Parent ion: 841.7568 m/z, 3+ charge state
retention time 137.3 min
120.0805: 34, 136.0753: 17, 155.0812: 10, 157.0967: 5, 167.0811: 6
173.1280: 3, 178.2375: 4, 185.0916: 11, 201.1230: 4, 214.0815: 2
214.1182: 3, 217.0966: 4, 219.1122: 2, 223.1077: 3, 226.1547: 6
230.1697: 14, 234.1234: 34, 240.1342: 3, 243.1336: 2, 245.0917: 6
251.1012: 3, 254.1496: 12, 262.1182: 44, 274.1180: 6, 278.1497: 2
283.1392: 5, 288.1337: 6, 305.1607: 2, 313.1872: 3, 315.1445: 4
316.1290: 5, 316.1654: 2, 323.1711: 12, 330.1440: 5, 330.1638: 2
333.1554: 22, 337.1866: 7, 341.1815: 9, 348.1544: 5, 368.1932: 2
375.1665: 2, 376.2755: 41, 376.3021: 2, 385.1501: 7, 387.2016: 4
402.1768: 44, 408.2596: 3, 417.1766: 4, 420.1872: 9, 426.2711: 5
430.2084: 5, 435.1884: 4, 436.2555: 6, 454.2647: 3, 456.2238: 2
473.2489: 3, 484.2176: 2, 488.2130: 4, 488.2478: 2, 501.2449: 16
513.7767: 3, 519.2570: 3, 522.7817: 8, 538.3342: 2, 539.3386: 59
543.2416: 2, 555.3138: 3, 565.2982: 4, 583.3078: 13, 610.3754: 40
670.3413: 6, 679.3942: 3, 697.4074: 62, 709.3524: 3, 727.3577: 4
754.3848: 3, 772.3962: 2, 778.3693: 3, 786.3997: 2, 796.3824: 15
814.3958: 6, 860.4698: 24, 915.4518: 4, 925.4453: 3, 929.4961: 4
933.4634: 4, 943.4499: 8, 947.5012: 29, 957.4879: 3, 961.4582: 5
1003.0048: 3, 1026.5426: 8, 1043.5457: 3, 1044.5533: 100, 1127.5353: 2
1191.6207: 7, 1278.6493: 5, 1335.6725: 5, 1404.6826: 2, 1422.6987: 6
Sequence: NFASVPGVSLESGSFPSYSAYK[TMT6plex]
Confidence: 99%
Mods: a TMT 6/10/11-plex tag on K22
Monoisotopic mass: 2522.2532 Da
Error: -1.8 ppm
Intensity explained: 80%
Bonds covered: 16 of 21
Source protein: Collagen type XII alpha 1 chain (COL12A1, A0ABI7XGY5)
Residues: 2532-2553
Measured neutral mass: 2522.249 Da
Peak identities: 376.2755 [y(1)], 539.3386 [y(2)], 610.3754 [y(3)], 697.4074 [y(4)], 860.4698 [y(5)], 947.5012 [y(6)], 1044.5533 [y(7)], 522.7817 [y(7)(2+)], 1191.6207 [y(8)], 1278.6493 [y(9)], 1335.6725 [y(10)], 1422.6987 [y(11)], 1003.0048 [y(17)(2+)], 262.1182 [b(2)], 333.1554 [b(3)], 420.1872 [b(4)], 519.2570 [b(5)], 772.3962 [b(8)], 679.3942 [y(4)-H2O], 929.4961 [y(6)-H2O], 1026.5426 [y(7)-H2O], 513.7767 [y(7)-H2O(2+)], 1043.5457 [y(18)-H2O(2+)], 245.0917 [b(2)-NH3], 315.1445 [b(3)-H2O], 316.1290 [b(3)-NH3], 402.1768 [b(4)-H2O], 501.2449 [b(5)-H2O], 754.3848 [b(8)-H2O], 234.1234 [a(2)], 305.1607 [a(3)], 155.0812 [int PG], 157.0967 [int GV], 167.0811 [int PS-H2O], 173.1280 [int SL-CO], 185.0916 [int PS], 201.1230 [int SL], 219.1122 [int FA], 223.1077 [int SY-CO], 243.1336 [int LE], 251.1012 [int SY], 254.1496 [int VPG], 330.1440 [int PSY-H2O], 330.1638 [int SLE], 341.1815 [int SVPG], 348.1544 [int PSY], 435.1884 [int PSYS], 454.2647 [int PGVSL], 583.3078 [int PGVSLE], 120.0805 [imm(F)], 136.0753 [imm(Y)], 230.1697 [cleaved tag]

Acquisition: Derived from Felis catus. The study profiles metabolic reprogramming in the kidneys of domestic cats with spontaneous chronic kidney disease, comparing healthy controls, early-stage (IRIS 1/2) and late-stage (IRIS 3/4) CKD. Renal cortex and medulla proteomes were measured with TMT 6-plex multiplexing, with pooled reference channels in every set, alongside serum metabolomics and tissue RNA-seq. Recorded for this sample: material: kidney medulla. Digestion protease: trypsin. Measurements were performed with Orbitrap Fusion Lumos as the instrument.